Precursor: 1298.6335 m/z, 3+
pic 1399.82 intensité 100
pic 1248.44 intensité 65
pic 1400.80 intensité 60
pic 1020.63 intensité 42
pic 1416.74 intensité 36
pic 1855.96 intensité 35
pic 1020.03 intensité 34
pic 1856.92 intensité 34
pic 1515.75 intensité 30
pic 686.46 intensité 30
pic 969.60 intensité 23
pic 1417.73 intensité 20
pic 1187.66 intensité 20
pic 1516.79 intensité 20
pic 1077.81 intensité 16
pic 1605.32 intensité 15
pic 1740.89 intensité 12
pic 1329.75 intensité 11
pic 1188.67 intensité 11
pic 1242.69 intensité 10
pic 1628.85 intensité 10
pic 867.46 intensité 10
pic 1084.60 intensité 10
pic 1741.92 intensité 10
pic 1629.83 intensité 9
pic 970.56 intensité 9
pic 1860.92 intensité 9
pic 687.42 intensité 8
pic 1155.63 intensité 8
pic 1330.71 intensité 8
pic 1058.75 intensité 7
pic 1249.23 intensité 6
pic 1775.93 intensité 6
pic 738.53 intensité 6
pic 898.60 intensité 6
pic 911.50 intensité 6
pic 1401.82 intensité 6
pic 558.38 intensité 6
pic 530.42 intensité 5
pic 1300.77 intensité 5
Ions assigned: y4 at 530.42, y6 +HA at 738.53, y8 +AC(cam) at 969.60, y9 +D at 1084.60, y10 +A at 1155.63, y11 +S at 1242.69, y12 +S at 1329.75, y13 +S at 1416.74, y14 +V at 1515.75, y15 +I at 1628.85, y19²⁺ at 1020.03, y20²⁺ +D at 1077.81, y23²⁺ +PED at 1248.44, b4 at 558.38, b5 +Q at 686.46, b7 +PQ at 911.50, b8 +F at 1058.75, b9 +E at 1187.66, b10 +I at 1300.77, b11 +V at 1399.82, b14 +PED at 1740.89, b15 +D at 1855.96, b5 M+1 at 687.42, y8 M+1 at 970.56, b9 M+1 at 1188.67, y12 M+1 at 1330.71, b11 M+1 at 1400.80, y13 M+1 at 1417.73, y14 M+1 at 1516.79, y15 M+1 at 1629.83, b14 M+1 at 1741.92, b15 M+1 at 1856.92
Peptide matches:
1. (tmt)-DGGVQPQFEIVPEDDPQNAIVSSSADAC(cam)HAELLR: 99%
Modifications: a TMT 6/10/11-plex tag on the N-terminus and carbamidomethylation on C28
Error: +1.2 ppm
Explained intensity: 87%
Backbone bonds with an ion: 19 of 33
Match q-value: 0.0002
Source protein: Transforming growth factor beta regulator 1 (TBRG1, Q3YBR2)
Stretches of unproven order: D1-V4, P6-Q7, P12-D14, P16-A19, A27-C28, H29-A30, E31-R34

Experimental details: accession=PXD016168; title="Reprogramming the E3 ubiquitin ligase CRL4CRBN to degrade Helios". Species sampled: Homo sapiens. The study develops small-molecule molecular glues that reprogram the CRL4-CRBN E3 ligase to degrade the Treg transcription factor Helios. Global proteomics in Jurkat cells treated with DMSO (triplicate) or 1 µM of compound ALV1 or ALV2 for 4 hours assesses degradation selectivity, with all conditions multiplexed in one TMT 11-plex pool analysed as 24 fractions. Digestion was done with trypsin. MS2 spectra: CID, acquired on Orbitrap Fusion Lumos. Fragments were measured at unit resolution, so match them within 0.5 m/z.